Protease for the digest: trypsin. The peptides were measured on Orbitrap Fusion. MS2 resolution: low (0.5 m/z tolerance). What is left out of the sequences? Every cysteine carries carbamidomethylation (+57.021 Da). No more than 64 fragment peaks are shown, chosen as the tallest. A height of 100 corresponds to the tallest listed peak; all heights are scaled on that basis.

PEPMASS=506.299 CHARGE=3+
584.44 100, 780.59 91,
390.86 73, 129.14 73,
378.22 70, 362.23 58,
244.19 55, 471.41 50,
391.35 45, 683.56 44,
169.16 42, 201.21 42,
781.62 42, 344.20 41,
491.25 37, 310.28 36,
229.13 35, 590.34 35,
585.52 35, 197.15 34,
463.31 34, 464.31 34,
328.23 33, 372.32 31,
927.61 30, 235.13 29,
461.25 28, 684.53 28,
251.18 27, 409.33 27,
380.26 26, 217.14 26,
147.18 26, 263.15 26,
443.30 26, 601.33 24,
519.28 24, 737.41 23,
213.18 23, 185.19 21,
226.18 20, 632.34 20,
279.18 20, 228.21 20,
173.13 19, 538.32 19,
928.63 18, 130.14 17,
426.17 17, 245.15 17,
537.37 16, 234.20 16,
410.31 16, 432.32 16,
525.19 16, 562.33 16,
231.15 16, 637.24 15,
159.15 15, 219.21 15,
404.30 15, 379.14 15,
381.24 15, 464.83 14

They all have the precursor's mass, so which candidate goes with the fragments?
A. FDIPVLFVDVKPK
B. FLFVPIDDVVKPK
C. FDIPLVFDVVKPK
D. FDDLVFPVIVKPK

Best fit: D

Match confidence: very strong
Labelled peaks: {"y1 +K": 147.18, "y2 +P": 244.19, "y3 +K": 372.32, "y4 +V": 471.41, "y5 +I": 584.44, "y6 +V": 683.56, "y7 +P": 780.59, "y7^2": 390.86, "y8 +F": 927.61, "y8^3": 310.28, "b2 +FD": 263.15, "b3 +D": 378.22, "b4 +L": 491.25, "b5 +V": 590.34, "b6 +F": 737.41, "y1-18": 129.14, "y2-18": 226.18, "a2": 235.13, "a5": 562.33, "b3 isotope": 379.14, "y5 isotope": 585.52, "y7 isotope": 781.62, "y8 isotope": 928.63}